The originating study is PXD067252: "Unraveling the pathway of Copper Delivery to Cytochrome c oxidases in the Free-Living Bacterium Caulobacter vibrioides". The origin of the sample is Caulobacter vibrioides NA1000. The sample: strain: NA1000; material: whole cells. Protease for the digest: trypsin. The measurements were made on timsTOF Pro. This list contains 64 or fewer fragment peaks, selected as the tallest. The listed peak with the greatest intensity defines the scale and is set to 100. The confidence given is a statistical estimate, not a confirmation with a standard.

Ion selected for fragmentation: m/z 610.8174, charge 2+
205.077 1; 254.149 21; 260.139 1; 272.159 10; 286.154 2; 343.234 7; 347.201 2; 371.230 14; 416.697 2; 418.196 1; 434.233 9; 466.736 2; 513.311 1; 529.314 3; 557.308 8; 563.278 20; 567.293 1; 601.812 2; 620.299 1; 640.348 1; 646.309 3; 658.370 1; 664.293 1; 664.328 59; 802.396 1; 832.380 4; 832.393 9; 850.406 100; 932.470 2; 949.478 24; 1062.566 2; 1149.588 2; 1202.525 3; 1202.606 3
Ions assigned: 254.149 -> b3-H2O | 272.159 -> b3 | 286.154 -> VW internal | 343.234 -> a4 | 347.201 -> y3 | 371.230 -> b4 | 416.697 -> y7-H2O^2 | 434.233 -> y4 | 466.736 -> y8-NH3^2 | 529.314 -> a5 | 557.308 -> b5 | 563.278 -> y5 | 601.812 -> parent-H2O^2 | 640.348 -> b6-H2O | 646.309 -> y6-H2O | 664.328 -> y6 | 832.393 -> y7-H2O | 850.406 -> y7 | 949.478 -> y8 | 1062.566 -> y9 | 1149.588 -> y10
Suggested sequence: ASLVWTESTAR
Conf.: confident, 99%
Formula: C53H85N15O18
Source protein: 2-polyprenyl-6-methoxyphenol hydroxylase (CCNA_00106, A0A0H3C4H9)
Observed mass: 1219.620 Da
Residues the ladder does not order: T9-R11